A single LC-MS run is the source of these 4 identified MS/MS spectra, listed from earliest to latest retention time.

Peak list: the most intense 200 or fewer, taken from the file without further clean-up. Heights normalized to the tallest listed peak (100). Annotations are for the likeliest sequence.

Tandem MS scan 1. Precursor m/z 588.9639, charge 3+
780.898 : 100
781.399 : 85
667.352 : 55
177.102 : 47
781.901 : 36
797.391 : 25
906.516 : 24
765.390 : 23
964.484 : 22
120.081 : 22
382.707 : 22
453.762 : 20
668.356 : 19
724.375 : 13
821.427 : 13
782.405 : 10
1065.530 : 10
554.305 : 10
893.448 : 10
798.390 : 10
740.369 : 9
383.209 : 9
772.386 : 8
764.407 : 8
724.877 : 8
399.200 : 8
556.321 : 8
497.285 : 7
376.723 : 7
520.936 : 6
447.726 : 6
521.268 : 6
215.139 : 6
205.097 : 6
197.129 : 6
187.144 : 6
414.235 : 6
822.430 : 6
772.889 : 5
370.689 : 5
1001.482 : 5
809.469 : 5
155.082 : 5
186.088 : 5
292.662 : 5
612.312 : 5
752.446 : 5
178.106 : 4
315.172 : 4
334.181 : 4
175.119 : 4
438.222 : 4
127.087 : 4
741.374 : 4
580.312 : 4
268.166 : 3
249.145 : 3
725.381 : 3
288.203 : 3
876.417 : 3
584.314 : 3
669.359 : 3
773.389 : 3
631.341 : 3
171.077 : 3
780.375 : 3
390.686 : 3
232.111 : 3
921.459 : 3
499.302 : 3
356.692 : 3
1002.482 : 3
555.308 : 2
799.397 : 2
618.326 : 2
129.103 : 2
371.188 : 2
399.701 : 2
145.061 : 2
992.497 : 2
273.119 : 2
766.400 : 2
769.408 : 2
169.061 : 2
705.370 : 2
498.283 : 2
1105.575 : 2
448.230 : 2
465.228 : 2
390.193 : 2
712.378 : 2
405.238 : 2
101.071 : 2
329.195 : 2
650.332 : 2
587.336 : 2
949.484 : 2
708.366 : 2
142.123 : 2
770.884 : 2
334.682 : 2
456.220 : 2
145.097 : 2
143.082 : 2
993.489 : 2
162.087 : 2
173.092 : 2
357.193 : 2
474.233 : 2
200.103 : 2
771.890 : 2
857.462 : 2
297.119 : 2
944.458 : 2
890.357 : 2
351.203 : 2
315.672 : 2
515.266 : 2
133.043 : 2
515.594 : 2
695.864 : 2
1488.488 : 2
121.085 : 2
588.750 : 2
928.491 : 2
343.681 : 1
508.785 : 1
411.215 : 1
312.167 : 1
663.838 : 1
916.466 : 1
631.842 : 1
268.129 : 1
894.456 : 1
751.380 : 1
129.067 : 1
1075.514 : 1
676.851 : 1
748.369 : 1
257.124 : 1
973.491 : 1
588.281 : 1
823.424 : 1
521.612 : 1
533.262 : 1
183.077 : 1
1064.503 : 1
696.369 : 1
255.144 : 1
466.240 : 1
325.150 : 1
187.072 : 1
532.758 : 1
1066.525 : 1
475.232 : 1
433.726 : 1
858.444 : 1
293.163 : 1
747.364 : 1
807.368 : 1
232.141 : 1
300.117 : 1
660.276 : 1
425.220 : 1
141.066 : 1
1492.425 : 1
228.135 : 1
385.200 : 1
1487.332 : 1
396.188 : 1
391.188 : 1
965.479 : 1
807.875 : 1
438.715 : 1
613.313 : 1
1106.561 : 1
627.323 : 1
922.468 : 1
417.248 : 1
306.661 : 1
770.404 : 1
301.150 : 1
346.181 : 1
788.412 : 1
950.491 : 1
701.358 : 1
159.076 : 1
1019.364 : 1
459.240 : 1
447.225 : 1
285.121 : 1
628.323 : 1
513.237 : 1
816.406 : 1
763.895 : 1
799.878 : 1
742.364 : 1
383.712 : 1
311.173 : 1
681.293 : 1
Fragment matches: y1 (175.119); y2 (288.203); y4 (580.312); y5 (667.352); y5^2+ (334.181); y6 (764.407); y6^2+ (382.707); y7 (893.448); y7^2+ (447.225); b9 (1001.482); y5-17 (650.332); y6-17 (747.364); y7-17 (876.417); y7-18^2+ (438.222); y7-17^2+ (438.715); b7-17 (708.366); Imm-F (120.081); Imm-F isotope (121.085); y5^2+ isotope (334.682); y6^2+ isotope (383.209); y6^2+ 2nd isotope (383.712); y5 isotope (668.356); y5 2nd isotope (669.359); y7 isotope (894.456); b9 isotope (1002.482)
Peptide candidates:
  AKVAMSHFEPSEYIR (prob. 0.90)
Chemical formula: C79H121N21O23S; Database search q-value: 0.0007; Protein's organism: Mus musculus; Residues the ladder does not order: A1-F8, E12-Y13

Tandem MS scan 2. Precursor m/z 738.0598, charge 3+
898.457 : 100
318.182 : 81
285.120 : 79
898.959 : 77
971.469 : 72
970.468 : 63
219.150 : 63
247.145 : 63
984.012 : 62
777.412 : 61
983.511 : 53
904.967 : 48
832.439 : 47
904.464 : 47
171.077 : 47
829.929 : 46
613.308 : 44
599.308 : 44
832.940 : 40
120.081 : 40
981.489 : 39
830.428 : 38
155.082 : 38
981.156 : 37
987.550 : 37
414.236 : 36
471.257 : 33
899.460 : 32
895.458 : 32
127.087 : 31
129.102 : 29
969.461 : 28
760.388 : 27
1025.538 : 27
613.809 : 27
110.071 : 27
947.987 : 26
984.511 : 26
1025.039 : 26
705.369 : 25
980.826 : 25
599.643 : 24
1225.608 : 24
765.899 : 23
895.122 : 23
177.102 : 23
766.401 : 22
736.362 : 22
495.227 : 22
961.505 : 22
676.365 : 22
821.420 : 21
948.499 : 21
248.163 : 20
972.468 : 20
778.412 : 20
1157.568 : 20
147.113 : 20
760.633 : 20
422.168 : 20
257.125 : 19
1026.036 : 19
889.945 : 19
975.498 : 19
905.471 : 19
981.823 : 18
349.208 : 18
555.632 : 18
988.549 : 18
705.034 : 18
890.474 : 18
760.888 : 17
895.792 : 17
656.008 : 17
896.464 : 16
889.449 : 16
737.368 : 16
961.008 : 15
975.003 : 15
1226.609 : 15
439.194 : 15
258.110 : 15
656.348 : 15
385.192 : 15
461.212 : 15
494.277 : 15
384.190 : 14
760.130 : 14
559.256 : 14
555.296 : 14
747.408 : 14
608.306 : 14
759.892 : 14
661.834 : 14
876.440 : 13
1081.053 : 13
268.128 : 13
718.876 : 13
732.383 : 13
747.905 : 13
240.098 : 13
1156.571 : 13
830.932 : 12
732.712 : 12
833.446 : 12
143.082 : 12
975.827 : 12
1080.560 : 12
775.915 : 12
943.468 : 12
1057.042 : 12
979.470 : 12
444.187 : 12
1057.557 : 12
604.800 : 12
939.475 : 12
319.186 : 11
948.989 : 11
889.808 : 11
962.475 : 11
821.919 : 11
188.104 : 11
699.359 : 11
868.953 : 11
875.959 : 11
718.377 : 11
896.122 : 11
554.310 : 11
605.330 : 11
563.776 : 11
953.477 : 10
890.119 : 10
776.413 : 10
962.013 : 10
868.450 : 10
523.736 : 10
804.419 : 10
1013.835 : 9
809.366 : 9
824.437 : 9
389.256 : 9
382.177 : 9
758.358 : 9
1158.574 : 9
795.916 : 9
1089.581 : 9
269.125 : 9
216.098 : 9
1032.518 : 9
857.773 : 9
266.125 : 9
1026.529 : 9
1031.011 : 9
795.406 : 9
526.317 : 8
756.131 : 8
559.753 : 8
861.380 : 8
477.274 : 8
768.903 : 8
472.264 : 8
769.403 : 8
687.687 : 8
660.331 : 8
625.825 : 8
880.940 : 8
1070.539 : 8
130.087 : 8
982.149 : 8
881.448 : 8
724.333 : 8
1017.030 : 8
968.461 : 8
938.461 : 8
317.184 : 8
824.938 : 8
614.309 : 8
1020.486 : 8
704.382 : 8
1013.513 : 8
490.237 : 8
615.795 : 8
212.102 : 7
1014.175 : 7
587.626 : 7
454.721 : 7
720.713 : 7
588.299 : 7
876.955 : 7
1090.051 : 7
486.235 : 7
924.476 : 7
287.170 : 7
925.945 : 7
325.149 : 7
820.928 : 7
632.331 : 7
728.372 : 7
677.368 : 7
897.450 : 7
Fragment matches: y1 (147.113); y2 (248.163); y3 (349.208); y5 (605.330); y6 (676.365); y7 (777.412); y9 (987.550); y9^2+ (494.277); y14^2+ (765.899); y15^2+ (829.929); y16^2+ (898.457); y17^2+ (947.987); y17^3+ (632.331); y18^2+ (983.511); y18^3+ (656.008); y19^2+ (1057.042); y19^3+ (705.034); b2 (247.145); b3 (318.182); b5 (554.310); b11 (1225.608); b11^2+ (613.308); b12^2+ (661.834); b13^2+ (718.377); b14^2+ (768.903); b15^2+ (804.419); b16^2+ (868.450); y1-18 (129.102); y1-17 (130.087); y5-17 (588.299); y7-17 (760.388); y15-18^2+ (820.928); y15-17^2+ (821.420); y16-18^2+ (889.449); y16-17^2+ (889.945); y17-17^2+ (939.475); y18-17^2+ (975.003); b11-17^2+ (604.800); b14-18^2+ (759.892); a2 (219.150); a5 (526.317); parent-17^3+ (732.383); internal NP (212.102); internal QQ (257.125); internal HQ (266.125); internal LTAQ (414.236); Imm-H (110.071); Imm-F (120.081); b3 isotope (319.186); b11^2+ isotope (613.809); b11^2+ 2nd isotope (614.309); y18^3+ isotope (656.348); y6 isotope (677.368); y19^3+ isotope (705.369); b13^2+ isotope (718.876); parent-17^3+ isotope (732.712); y14^2+ isotope (766.401); b14^2+ isotope (769.403); y7 isotope (778.412); y15-17^2+ isotope (821.919); y15^2+ isotope (830.428); y15^2+ 2nd isotope (830.932); b16^2+ isotope (868.953); y16^2+ isotope (898.959); y16^2+ 2nd isotope (899.460); y18-17^2+ isotope (975.498); y18^2+ isotope (984.012); y18^2+ 2nd isotope (984.511); y9 isotope (988.549); b11 isotope (1226.609)
Peptide candidates:
  VFAVHQGRESNPLTAQQTTK (prob. 0.90)
Chemical formula: C95H154N30O31; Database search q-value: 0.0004; Protein's organism: Mus musculus; Residues the ladder does not order: G7-N11

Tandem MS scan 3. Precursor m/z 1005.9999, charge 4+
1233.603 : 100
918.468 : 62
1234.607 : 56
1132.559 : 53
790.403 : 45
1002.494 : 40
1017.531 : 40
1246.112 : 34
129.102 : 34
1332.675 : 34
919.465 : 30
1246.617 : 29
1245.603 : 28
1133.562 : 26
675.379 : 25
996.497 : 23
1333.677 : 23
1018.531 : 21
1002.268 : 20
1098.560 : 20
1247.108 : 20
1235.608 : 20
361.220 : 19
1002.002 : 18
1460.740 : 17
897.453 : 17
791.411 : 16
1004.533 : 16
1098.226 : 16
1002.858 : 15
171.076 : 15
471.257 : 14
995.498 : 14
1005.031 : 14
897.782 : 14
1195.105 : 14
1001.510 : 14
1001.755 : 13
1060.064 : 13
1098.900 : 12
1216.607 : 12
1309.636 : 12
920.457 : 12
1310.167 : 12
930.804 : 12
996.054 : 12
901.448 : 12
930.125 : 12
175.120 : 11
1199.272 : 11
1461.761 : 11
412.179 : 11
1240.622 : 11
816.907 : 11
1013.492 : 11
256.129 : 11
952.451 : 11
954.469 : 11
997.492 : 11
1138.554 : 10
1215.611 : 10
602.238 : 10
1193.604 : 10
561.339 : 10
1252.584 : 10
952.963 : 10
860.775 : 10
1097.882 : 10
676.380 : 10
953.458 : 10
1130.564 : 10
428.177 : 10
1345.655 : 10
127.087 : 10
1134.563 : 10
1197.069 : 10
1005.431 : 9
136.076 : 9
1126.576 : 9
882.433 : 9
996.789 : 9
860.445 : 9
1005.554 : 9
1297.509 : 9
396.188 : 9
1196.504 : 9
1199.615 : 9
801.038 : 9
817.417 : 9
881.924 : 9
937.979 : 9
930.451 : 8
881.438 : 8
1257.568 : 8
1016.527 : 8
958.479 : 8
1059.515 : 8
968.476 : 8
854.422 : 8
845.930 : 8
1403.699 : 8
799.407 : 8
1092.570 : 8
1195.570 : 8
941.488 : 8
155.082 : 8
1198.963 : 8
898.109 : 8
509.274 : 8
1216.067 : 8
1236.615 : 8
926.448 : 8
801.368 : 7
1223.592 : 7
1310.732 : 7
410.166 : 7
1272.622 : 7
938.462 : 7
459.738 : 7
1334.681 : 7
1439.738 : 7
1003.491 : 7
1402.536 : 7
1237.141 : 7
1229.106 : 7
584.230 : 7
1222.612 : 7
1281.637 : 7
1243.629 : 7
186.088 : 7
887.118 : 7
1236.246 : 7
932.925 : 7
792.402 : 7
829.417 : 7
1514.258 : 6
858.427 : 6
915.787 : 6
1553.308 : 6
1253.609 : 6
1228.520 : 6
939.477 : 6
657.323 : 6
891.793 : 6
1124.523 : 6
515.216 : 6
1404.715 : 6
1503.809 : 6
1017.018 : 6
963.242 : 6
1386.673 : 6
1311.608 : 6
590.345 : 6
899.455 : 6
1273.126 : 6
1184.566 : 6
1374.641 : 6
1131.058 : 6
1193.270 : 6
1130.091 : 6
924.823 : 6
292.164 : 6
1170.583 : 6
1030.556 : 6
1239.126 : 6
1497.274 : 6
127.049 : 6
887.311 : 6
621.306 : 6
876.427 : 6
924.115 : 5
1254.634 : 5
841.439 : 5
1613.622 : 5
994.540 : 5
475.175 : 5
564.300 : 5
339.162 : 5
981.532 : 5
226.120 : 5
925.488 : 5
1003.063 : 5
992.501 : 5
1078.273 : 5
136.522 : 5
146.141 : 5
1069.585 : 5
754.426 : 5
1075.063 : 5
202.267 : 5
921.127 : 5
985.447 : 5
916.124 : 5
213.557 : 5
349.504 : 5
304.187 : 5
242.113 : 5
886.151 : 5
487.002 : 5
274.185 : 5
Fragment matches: y1 (175.120); y2 (274.185); y3 (361.220); y5 (561.339); y6 (675.379); y7 (790.403); y8 (918.468); y8^2+ (459.738); y9 (1017.531); y9^2+ (509.274); y10 (1132.559); y11 (1233.603); y12 (1332.675); y13 (1460.740); y17^2+ (952.451); y18^2+ (1016.527); y20^2+ (1130.564); y21^2+ (1195.105); y22^2+ (1245.603); y23^2+ (1309.636); y29^3+ (1097.882); y34^3+ (1254.634); b5 (428.177); b6 (515.216); b7 (602.238); b10 (926.448); b11 (1013.492); b12 (1126.576); b13 (1240.622); b14 (1403.699); b16^2+ (816.907); b17^2+ (881.438); b18^2+ (937.979); b19^2+ (995.498); b23^2+ (1215.611); b24^3+ (854.422); b26^3+ (930.125); y8-17 (901.448); b5-18 (410.166); b7-18 (584.230); b13-18 (1222.612); b13-17 (1223.592); b14-17 (1386.673); b24-17^2+ (1272.622); parent-18^4+ (1001.510); parent-17^4+ (1001.755); internal SPA (256.129); internal YK (292.164); internal PASSK (471.257); Imm-Y (136.076); y6 isotope (676.380); y7 isotope (791.411); y8 isotope (919.465); parent-17^4+ isotope (1002.002); y9 isotope (1018.531); y20^2+ isotope (1131.058); y10 isotope (1133.562); y10 2nd isotope (1134.563); y11 isotope (1234.607); y11 2nd isotope (1235.608); y11 3rd isotope (1236.615); y22^2+ isotope (1246.112); y22^2+ 2nd isotope (1246.617); y22^2+ 3rd isotope (1247.108); b24-17^2+ isotope (1273.126); y12 isotope (1333.677); y12 2nd isotope (1334.681)
Peptide candidates:
  GDSPASSKPVSINYKTEIDKPSQMQVTDVQDNSISVR (prob. 0.99)
Chemical formula: C169H278N48O63S; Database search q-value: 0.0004; Protein's organism: Mus musculus; Residues the ladder does not order: G1-S3, P4-A5, P9-V10, P21-Q23, S33-I34

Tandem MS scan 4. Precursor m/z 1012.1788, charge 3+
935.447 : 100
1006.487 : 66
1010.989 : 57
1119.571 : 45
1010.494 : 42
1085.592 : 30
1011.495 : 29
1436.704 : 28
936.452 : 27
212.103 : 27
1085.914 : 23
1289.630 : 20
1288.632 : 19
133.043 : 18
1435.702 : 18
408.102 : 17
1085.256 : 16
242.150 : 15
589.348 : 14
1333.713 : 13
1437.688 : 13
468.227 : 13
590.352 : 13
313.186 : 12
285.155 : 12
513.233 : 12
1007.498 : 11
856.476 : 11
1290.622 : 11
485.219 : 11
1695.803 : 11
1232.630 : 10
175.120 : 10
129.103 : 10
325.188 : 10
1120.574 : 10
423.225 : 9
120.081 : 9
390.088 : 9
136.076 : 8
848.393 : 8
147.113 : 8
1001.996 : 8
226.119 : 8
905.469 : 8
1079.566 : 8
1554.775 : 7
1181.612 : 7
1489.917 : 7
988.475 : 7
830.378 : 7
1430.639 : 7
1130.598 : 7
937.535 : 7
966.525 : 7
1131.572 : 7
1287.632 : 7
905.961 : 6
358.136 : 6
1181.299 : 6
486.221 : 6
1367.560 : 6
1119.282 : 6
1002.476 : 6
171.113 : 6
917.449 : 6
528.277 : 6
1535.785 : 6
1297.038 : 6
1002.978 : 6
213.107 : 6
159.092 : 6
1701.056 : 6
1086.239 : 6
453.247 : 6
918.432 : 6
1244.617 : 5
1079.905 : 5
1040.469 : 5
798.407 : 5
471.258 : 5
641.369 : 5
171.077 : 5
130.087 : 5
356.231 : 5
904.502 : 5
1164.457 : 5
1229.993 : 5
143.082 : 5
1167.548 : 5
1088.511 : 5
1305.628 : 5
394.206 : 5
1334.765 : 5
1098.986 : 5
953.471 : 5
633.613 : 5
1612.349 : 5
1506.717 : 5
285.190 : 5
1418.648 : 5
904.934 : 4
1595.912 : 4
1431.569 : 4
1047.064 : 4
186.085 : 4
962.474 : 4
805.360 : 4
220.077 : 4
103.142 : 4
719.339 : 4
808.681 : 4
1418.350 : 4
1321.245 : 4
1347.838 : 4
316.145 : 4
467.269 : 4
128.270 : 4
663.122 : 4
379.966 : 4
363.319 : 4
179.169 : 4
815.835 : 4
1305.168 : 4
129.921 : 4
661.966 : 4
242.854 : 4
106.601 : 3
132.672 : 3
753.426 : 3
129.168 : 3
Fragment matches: y1 (147.113); y3 (423.225); y8 (935.447); y8^2+ (468.227); y9 (1006.487); y10 (1119.571); y12 (1333.713); b2 (143.082); b3 (242.150); b4 (313.186); b6 (471.258); b7 (528.277); b8 (641.369); b17 (1554.775); y1-18 (129.103); y1-17 (130.087); y6-18 (719.339); y8-18 (917.449); y8-17 (918.432); y9-18 (988.475); y21-18^2+ (1131.572); b6-18 (453.247); internal GLN (285.155); internal GDGQ (358.136); internal PTNEA (513.233); Imm-F (120.081); y8 isotope (936.452); y9 isotope (1007.498); y10 isotope (1120.574)
Peptide candidates:
  AAVAASGLNTVLEGDGQFTLLAPTNEAFEK (prob. 0.90)
Chemical formula: C134H212N34O46; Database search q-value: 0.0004; Residues the ladder does not order: A5-S6, N9-Q17, T19-L20, P23-A27, F28-E29

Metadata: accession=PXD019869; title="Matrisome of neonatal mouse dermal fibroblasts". In terms of species, the sample is from Mus musculus. Fibroblast-derived ECM decellularized (Triton X-100, ammonium hydroxide), solubilized in 8 M urea/DTT, deglycosylated, Lys-C/trypsin digested; nanoLC C18 120-min gradient, Orbitrap Velos Pro, data-dependent top-10 HCD. Sample conditions: material: extracellular matrix deposited by neonatal dermal fibroblasts; genotype: Spag17 heterozygous; extract: decellularized matrix, urea solubilized, deglycosylated, Lys-C/trypsin digest. Digestion enzyme: trypsin. Recorded on LTQ Orbitrap Velos.